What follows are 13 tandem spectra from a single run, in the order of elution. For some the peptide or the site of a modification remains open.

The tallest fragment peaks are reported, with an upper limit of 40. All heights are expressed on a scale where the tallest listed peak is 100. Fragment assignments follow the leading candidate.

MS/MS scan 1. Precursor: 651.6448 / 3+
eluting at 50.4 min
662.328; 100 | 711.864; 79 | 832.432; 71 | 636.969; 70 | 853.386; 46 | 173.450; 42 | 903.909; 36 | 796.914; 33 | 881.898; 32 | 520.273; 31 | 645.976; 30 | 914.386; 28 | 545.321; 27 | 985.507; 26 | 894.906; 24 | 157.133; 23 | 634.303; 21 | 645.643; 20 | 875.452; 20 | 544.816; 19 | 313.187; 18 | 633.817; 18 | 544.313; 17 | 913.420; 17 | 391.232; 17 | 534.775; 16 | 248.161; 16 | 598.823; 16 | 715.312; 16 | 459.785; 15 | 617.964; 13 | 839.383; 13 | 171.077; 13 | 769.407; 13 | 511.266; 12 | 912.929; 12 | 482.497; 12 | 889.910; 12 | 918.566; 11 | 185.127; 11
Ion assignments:
m/z 248.161: y2 +TK
m/z 391.232: y6²⁺
m/z 520.273: y8²⁺ +EE
m/z 617.964: y15³⁺
m/z 914.386: b8
m/z 715.312: b12²⁺
m/z 853.386: b14²⁺ +LY
m/z 903.909: b15²⁺ +T
m/z 511.266: y8-H2O²⁺
m/z 894.906: b15-H2O²⁺
m/z 645.643: precursor-H2O³⁺
m/z 645.976: precursor-H2O³⁺ M+1
Top hit: TPGREEEDEETRLYTK - probable
Elemental formula: C81H129N23O33 | Share of listed intensity explained: 27%

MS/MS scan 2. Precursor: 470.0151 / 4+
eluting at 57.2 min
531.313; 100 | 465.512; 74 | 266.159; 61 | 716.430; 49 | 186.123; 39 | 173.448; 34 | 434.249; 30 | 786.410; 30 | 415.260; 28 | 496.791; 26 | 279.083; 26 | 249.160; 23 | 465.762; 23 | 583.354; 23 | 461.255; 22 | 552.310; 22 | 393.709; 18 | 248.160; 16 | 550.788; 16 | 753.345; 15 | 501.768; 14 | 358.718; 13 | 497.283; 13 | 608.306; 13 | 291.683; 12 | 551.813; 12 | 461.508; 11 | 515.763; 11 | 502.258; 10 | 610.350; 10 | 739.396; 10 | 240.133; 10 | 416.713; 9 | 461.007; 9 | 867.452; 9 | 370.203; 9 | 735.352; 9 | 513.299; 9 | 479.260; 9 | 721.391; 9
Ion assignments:
m/z 248.160: y2 +TK
m/z 531.313: y5 +PSV
m/z 266.159: y5²⁺
m/z 716.430: y7 +GK
m/z 358.718: y7²⁺
m/z 415.260: y8²⁺ +I
m/z 496.791: y9²⁺ +Y
m/z 513.299: y5-H2O
m/z 551.813: y10-H2O²⁺
m/z 552.310: y10-NH3²⁺
m/z 240.133: b2-H2O
m/z 610.350: b5-H2O
m/z 739.396: b6-H2O
m/z 370.203: b6-H2O²⁺
m/z 867.452: b7-H2O
m/z 515.763: b8-H2O²⁺
m/z 465.512: precursor-H2O⁴⁺
m/z 465.762: precursor-NH3⁴⁺
m/z 186.123: int(GK)
Top hit: EKKELEQYIGKPSVTK - probable
Elemental formula: C84H141N21O27 | Share of listed intensity explained: 60%

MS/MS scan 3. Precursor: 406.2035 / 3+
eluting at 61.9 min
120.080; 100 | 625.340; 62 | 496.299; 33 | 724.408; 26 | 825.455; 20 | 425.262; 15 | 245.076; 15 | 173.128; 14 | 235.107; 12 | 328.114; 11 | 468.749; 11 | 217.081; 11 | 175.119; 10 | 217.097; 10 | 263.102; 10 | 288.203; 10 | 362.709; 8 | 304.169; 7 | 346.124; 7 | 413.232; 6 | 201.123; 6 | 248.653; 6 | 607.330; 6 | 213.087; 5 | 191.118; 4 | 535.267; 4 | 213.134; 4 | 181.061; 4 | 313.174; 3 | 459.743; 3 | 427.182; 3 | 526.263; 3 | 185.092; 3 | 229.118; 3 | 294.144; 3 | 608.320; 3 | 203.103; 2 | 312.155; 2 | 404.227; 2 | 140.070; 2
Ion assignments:
m/z 175.119: y1 +R
m/z 288.203: y2 +I
m/z 425.262: y3 +H
m/z 213.134: y3²⁺
m/z 496.299: y4 +A
m/z 248.653: y4²⁺
m/z 625.340: y5 +E
m/z 313.174: y5²⁺
m/z 724.408: y6 +V
m/z 362.709: y6²⁺
m/z 825.455: y7 +T
m/z 413.232: y7²⁺
m/z 535.267: y9²⁺ +DE
m/z 263.102: b2 +FD
m/z 607.330: y5-H2O
m/z 608.320: y5-NH3
m/z 304.169: y5-H2O²⁺
m/z 404.227: y7-H2O²⁺
m/z 468.749: y8-H2O²⁺
m/z 526.263: y9-H2O²⁺
m/z 235.107: a2
m/z 173.128: int(TV-CO)
m/z 201.123: int(TV)
m/z 217.081: int(DE-CO)
m/z 229.118: int(VE)
m/z 245.076: int(DE)
m/z 328.114: int(DET-H2O)
m/z 346.124: int(DET)
m/z 120.080: F immonium
Top hit: FDETVEAHIR - secure
Elemental formula: C53H81N15O18 | Share of listed intensity explained: 91%

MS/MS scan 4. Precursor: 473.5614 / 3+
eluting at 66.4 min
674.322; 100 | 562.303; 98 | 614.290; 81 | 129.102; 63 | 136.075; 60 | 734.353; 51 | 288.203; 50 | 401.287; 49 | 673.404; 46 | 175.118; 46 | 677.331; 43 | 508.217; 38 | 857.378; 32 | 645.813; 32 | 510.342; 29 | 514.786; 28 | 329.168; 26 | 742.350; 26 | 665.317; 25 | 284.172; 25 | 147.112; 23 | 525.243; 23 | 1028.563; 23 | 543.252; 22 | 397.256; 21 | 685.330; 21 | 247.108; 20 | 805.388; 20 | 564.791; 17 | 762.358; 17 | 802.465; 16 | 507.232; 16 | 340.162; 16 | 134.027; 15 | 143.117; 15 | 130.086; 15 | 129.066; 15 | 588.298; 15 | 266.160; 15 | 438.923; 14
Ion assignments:
m/z 175.118: y1 +R
m/z 288.203: y2 +I
m/z 401.287: y3 +L
m/z 562.303: y4 +C[+58.0055]
m/z 677.331: y5 +D
m/z 734.353: y6 +G
m/z 805.388: y7 +A
m/z 588.298: y10²⁺ +RVD
m/z 645.813: y11²⁺ +D
m/z 674.322: y12²⁺ +G
m/z 129.066: b2 +AG
m/z 614.290: b6
m/z 685.330: b7 +A
m/z 742.350: b8 +G
m/z 857.378: b9 +D
m/z 665.317: y12-H2O²⁺
Top hit: AGDRVDAGDC[+58.0055]LIR - probable

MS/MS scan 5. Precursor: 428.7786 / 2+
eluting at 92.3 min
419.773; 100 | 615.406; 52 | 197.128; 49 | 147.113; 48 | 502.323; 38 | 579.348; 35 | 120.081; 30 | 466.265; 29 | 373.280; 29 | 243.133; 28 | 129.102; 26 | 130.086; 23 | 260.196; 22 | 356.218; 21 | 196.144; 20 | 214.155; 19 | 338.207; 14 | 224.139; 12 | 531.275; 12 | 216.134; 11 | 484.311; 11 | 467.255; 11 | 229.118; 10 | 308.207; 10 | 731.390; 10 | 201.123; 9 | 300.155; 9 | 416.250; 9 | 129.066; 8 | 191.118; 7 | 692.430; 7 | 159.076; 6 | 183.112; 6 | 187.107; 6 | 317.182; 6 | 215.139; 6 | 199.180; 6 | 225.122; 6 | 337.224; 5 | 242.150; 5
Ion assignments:
m/z 147.113: y1 +K
m/z 260.196: y2 +I
m/z 373.280: y3 +L
m/z 502.323: y4 +E
m/z 615.406: y5 +L
m/z 308.207: y5²⁺
m/z 242.150: b2 +QI
m/z 129.102: y1-H2O
m/z 130.086: y1-NH3
m/z 484.311: y4-H2O
m/z 224.139: b2-H2O
m/z 225.122: b2-NH3
m/z 337.224: b3-H2O
m/z 338.207: b3-NH3
m/z 466.265: b4-H2O
m/z 467.255: b4-NH3
m/z 579.348: b5-H2O
m/z 692.430: b6-H2O
m/z 214.155: a2
m/z 419.773: precursor-H2O²⁺
m/z 215.139: int(LE-CO)
m/z 243.133: int(LE)
m/z 356.218: int(ILE)
Top hit: QILELIK - secure
Elemental formula: C40H73N9O11 | Share of listed intensity explained: 72%

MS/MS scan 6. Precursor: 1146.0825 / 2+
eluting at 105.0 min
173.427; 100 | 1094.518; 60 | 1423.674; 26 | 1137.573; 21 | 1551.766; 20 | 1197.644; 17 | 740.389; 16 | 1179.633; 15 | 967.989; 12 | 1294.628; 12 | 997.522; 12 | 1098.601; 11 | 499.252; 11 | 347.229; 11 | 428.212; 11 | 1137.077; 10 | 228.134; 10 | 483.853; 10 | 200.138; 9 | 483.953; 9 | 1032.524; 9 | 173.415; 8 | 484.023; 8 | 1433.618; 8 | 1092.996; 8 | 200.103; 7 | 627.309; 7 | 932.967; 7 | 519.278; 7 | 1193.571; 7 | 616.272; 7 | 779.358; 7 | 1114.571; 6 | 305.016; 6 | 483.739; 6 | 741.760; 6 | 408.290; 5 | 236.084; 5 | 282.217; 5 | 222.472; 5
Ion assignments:
m/z 347.229: y3 +TVK
m/z 519.278: y5 +GD
m/z 779.358: y7 +C[+58.0055]V
m/z 1094.518: y10 +PAF
m/z 1193.571: y11 +V
m/z 1294.628: y12 +T
m/z 1423.674: y13 +E
m/z 1551.766: y14 +K
m/z 967.989: y18²⁺
m/z 1032.524: y19²⁺ +E
m/z 228.134: b2 +NI
m/z 428.212: b4 +EA
m/z 499.252: b5 +A
m/z 627.309: b6 +Q
m/z 740.389: b7 +L
m/z 997.522: b9 +KE
m/z 1197.644: b11 +TV
m/z 1179.633: b11-H2O
m/z 200.138: a2
m/z 1137.077: precursor-H2O²⁺
m/z 1137.573: precursor-NH3²⁺
m/z 200.103: int(AQ)
Top hit: NIEAAQLKETVPAFC[+58.0055]VGDTVK - probable

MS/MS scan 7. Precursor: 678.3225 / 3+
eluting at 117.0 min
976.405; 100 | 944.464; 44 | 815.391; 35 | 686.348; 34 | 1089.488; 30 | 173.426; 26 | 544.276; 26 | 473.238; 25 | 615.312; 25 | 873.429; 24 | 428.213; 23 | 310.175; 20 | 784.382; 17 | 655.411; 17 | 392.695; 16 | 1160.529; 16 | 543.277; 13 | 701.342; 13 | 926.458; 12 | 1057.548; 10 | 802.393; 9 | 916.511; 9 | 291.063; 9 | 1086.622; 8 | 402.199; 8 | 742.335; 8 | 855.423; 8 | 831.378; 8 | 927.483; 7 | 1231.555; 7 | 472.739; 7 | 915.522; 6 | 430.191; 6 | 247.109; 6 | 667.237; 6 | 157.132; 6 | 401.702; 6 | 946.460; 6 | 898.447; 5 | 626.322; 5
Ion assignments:
m/z 310.175: y2 +YK
m/z 473.238: y3 +Y
m/z 544.276: y4 +A
m/z 615.312: y5 +A
m/z 686.348: y6 +A
m/z 815.391: y7 +E
m/z 976.405: y8 +C[+58.0055]
m/z 1089.488: y9 +L
m/z 1160.529: y10 +A
m/z 1231.555: y11 +A
m/z 430.191: b4
m/z 543.277: b5 +I
m/z 701.342: b7 +SA
m/z 802.393: b8 +T
m/z 401.702: b8²⁺
m/z 873.429: b9 +A
m/z 944.464: b10 +A
m/z 472.739: b10²⁺
m/z 1057.548: b11 +L
m/z 784.382: b8-H2O
m/z 392.695: b8-H2O²⁺
m/z 855.423: b9-H2O
m/z 428.213: b9-H2O²⁺
m/z 926.458: b10-H2O
m/z 402.199: a4
m/z 291.063: int(C[+58.0055]E)
Top hit: DKDAISATAALC[+58.0055]EAAAYYK - probable

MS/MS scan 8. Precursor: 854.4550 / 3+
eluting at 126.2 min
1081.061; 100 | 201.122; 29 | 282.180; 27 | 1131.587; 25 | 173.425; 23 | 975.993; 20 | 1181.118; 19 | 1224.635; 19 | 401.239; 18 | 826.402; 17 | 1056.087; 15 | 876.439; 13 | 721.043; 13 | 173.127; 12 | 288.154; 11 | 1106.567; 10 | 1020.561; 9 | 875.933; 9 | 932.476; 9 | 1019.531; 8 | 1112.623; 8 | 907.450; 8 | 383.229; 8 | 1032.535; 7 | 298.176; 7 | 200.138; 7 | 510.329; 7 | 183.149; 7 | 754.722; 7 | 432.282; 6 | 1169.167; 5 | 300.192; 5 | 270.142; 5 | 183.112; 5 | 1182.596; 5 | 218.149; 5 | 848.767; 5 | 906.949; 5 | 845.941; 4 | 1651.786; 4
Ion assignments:
m/z 218.149: y2 +AK
m/z 432.282: y4 +TI
m/z 1019.531: y9
m/z 1106.567: y10 +S
m/z 1651.786: y16
m/z 826.402: y16²⁺
m/z 875.933: y17²⁺ +V
m/z 932.476: y18²⁺ +L
m/z 975.993: y19²⁺ +S
m/z 1032.535: y20²⁺ +I
m/z 1081.061: y21²⁺ +P
m/z 1131.587: y22²⁺ +T
m/z 754.722: y22³⁺
m/z 1181.118: y23²⁺ +V
m/z 1224.635: y24²⁺ +S
m/z 201.122: b2 +IS
m/z 300.192: b3 +V
m/z 401.239: b4 +T
m/z 200.138: y2-H2O
m/z 183.112: b2-H2O
m/z 282.180: b3-H2O
m/z 383.229: b4-H2O
m/z 876.439: b18-NH3²⁺
m/z 173.127: a2
m/z 270.142: int(SVT-H2O)
m/z 288.154: int(SVT)
m/z 298.176: int(VTP)
m/z 510.329: int(PISLV)
Top hit: ISVTPISLVGGAAC[+58.0055]KSPEDFVTIAK - probable

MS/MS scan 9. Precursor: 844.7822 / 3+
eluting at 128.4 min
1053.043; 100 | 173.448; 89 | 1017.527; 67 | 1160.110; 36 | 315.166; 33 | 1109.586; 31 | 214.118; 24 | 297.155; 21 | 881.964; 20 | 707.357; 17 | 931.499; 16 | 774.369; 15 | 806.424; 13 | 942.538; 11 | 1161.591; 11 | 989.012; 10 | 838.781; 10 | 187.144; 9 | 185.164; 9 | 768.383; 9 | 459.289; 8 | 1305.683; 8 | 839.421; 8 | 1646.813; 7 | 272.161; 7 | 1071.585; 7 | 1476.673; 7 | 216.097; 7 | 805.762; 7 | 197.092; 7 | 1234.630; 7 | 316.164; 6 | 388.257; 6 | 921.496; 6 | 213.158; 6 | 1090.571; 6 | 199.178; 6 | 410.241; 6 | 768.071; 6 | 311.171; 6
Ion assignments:
m/z 388.257: y3 +LQK
m/z 459.289: y4 +A
m/z 881.964: y15²⁺
m/z 931.499: y16²⁺ +V
m/z 989.012: y17²⁺ +D
m/z 1017.527: y18²⁺ +G
m/z 1053.043: y19²⁺ +A
m/z 1109.586: y20²⁺ +L
m/z 1160.110: y21²⁺ +T
m/z 214.118: b2 +VN
m/z 315.166: b3 +T
m/z 197.092: b2-NH3
m/z 297.155: b3-H2O
m/z 410.241: b4-H2O
m/z 838.781: precursor-H2O³⁺
m/z 216.097: int(NT)
Top hit: VNTLAGDVTENLDRYELGIALQK - probable
Elemental formula: C110H182N30O38 | Share of listed intensity explained: 59%

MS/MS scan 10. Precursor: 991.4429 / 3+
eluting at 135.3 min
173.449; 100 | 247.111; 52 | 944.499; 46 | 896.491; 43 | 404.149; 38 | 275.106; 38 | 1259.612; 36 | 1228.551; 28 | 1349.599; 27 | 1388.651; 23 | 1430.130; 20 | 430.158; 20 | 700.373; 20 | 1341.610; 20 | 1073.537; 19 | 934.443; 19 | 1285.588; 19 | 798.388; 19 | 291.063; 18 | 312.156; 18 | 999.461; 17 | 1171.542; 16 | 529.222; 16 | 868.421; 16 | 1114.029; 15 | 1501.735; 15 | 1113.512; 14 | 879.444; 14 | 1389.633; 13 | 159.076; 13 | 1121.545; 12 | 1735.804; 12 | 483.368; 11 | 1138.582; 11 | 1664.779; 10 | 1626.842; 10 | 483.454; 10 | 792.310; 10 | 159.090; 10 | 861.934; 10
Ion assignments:
m/z 944.499: y8
m/z 1073.537: y9 +E
m/z 1259.612: y11 +GE
m/z 1388.651: y12 +E
m/z 1501.735: y13 +L
m/z 1664.779: y14 +Y
m/z 1735.804: y15 +A
m/z 868.421: y15²⁺
m/z 999.461: y17²⁺ +MM
m/z 1113.512: y19²⁺ +DL
m/z 1228.551: y21²⁺ +DD
m/z 1349.599: y23²⁺ +EL
m/z 1430.130: y24²⁺ +C[+58.0055]
m/z 275.106: b2 +IC[+58.0055]
m/z 404.149: b3 +E
m/z 247.111: a2
m/z 291.063: int(C[+58.0055]E)
Top hit: IC[+58.0055]ELDDDLMMAYLEGEEPSNEELKK - probable

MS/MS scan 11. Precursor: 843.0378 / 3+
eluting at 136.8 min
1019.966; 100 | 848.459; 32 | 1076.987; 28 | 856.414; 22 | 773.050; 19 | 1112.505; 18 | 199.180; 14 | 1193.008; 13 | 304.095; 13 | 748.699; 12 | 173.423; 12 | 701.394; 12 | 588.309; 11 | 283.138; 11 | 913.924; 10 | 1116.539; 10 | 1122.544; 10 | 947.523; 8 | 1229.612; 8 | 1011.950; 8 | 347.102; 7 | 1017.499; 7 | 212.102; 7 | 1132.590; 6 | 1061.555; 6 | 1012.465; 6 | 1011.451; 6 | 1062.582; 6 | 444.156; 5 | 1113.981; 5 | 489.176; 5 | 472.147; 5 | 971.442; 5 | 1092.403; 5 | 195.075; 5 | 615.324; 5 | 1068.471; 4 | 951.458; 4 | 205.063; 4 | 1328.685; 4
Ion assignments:
m/z 588.309: y5
m/z 701.394: y6 +L
m/z 848.459: y7 +F
m/z 947.523: y8 +V
m/z 856.414: y14²⁺
m/z 913.924: y15²⁺ +D
m/z 971.442: y16²⁺ +D
m/z 1019.966: y17²⁺ +P
m/z 1076.987: y18²⁺ +N
m/z 1112.505: y19²⁺ +A
m/z 1193.008: y20²⁺ +C[+58.0055]
m/z 304.095: b3 +AAC[+58.0055]
m/z 489.176: b5 +AN
m/z 1011.451: y17-NH3²⁺
m/z 1068.471: y18-NH3²⁺
m/z 472.147: b5-NH3
m/z 212.102: int(NP)
m/z 283.138: int(ANP)
m/z 347.102: int(C[+58.0055]AN)
m/z 444.156: int(C[+58.0055]ANP)
m/z 1011.950: y17-NH3²⁺ M+1
Top hit: AAC[+58.0055]ANPDDC[+58.0055]RDFANVFLNELGR - probable

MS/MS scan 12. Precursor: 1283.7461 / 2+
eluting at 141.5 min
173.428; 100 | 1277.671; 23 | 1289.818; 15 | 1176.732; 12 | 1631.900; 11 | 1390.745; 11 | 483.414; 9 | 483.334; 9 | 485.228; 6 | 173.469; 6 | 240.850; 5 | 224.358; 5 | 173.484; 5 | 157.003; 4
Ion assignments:
m/z 1277.671: y12
m/z 1390.745: y13 +I
m/z 1631.900: y16 +AAV
m/z 1176.732: b12
m/z 1289.818: b13 +I
Top hit: KIAEPIGLIAAVIPTTNPTSTAIFK - uncertain

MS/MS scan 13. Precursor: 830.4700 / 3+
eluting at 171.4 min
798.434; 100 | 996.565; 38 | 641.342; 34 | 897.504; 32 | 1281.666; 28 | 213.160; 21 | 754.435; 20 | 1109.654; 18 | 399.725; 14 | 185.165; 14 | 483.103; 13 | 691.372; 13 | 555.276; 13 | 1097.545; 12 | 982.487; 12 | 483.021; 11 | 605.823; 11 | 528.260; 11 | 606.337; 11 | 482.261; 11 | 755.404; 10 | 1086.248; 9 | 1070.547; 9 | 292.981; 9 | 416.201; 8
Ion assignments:
m/z 798.434: y8
m/z 399.725: y8²⁺
m/z 897.504: y9 +V
m/z 996.565: y10 +V
m/z 1109.654: y11 +L
m/z 213.160: b2 +IV
m/z 754.435: b7
m/z 1097.545: b10 +PMD
m/z 1281.666: b12 +LA
m/z 185.165: a2
m/z 555.276: int(PIDSAA)
Top hit: IVADLLEPMDLAVLVVPIDSAAPK - probable
Elemental formula: C114H193N25O34S | Share of listed intensity explained: 64%

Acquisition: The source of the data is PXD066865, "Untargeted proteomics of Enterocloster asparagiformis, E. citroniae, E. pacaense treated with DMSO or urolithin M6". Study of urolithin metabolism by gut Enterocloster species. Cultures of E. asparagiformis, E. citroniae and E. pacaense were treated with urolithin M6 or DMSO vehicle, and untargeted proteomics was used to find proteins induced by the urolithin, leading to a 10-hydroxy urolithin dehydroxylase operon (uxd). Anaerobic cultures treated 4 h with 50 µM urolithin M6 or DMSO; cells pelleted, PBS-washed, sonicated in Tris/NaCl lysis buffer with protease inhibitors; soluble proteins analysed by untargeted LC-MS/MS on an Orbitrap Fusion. Sample conditions: material: cell lysate; treatment: vehicle (DMSO); time: 4 h. The proteins were cleaved with trypsin. Run on Orbitrap Fusion.